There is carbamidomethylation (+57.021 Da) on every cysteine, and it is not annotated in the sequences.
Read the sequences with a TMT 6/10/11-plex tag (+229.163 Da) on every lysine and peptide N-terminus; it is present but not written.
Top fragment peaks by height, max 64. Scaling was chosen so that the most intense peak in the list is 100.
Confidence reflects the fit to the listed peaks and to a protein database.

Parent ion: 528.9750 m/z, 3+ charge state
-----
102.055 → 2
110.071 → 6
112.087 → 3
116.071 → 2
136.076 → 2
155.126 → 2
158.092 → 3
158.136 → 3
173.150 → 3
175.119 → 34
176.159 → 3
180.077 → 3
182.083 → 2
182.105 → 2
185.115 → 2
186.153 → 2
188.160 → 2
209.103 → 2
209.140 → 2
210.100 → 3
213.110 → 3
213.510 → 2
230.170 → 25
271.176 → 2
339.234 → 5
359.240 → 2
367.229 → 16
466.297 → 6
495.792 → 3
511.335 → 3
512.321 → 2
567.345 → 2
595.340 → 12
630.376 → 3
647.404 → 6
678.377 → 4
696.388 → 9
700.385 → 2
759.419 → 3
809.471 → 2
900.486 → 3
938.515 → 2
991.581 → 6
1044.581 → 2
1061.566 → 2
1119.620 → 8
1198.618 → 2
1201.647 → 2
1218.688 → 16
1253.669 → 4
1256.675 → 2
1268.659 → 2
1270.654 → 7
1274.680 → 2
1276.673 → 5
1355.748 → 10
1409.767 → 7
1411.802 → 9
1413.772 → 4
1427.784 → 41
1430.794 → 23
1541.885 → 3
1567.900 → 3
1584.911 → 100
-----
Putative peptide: HVETLEKDR
Match confidence: 99%
Elemental formula: C63[13C]8H119N17[15N]2O21 | Error: -0.3 ppm | From protein: Interleukin-36 alpha (IL36A, Q9UHA7) | Position in protein: 51-59 | Protein's organism: Homo sapiens | Order taken from the database: K7-D8
Assignments: 102.055 [immonium E]; 110.071 [immonium H]; 112.087 [immonium R-17]; 158.092 [y1-17]; 175.119 [y1]; 230.170 [cleaved tag]; 339.234 [a1]; 367.229 [b1]; 466.297 [b2]; 495.792 [y6(2+)]; 567.345 [a3]; 595.340 [b3]; 630.376 [y3-17]; 647.404 [y3]; 678.377 [b4-18]; 696.388 [b4]; 759.419 [y4-17]; 809.471 [b5]; 938.515 [b6]; 1119.620 [y7]; 1218.688 [y8]; 1584.911 [precursor]

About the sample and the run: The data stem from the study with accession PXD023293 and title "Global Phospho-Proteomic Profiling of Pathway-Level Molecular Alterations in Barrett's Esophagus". Sample source (organism): Homo sapiens. Recorded for this sample: material: esophageal biopsy; multiplexed: Barrett's esophagus, paired adjacent normal and non-Barrett's control biopsies. The digestion used trypsin. Acquired on Q Exactive HF-X. These are deconvoluted peaks, so an ion of higher charge, the precursor included, can appear at its 1+ m/z.